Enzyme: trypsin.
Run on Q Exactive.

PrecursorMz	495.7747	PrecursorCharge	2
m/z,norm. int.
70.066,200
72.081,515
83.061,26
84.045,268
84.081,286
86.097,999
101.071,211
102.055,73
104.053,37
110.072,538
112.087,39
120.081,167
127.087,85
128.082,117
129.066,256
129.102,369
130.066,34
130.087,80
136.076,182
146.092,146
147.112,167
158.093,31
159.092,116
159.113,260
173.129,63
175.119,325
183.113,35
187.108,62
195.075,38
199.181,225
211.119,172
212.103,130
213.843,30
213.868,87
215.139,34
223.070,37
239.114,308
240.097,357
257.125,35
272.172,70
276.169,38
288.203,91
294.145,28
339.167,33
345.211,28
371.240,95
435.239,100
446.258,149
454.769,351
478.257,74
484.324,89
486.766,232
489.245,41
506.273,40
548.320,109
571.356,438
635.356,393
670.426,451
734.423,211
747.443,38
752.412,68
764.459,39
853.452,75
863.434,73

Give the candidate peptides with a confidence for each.
QQVSLM[Oxidation]IR, probability 99%

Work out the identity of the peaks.
175.119: y1 | 288.203: y2 | 435.239: y3 | 548.320: y4 | 635.356: y5 | 734.423: y6 | 257.125: b2 | 158.093: y1-NH3 | 371.240: y3-CH4SO | 484.324: y4-CH4SO | 571.356: y5-CH4SO | 670.426: y6-CH4SO | 239.114: b2-H2O | 240.097: b2-NH3 | 339.167: b3-NH3 | 101.071: a1 | 486.766: prec-H2O++ | 72.081: imm V | 84.045: imm Q-NH3 | 86.097: imm L/I | 104.053: imm M | 112.087: imm R-NH3

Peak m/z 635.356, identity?
It is y5 at m/z 635.356: the last 5 residues (SLMIR), charge 1+.

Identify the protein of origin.
Prohibitin (DPMN_130405, A0A9D4H4I9), residues 3 to 10.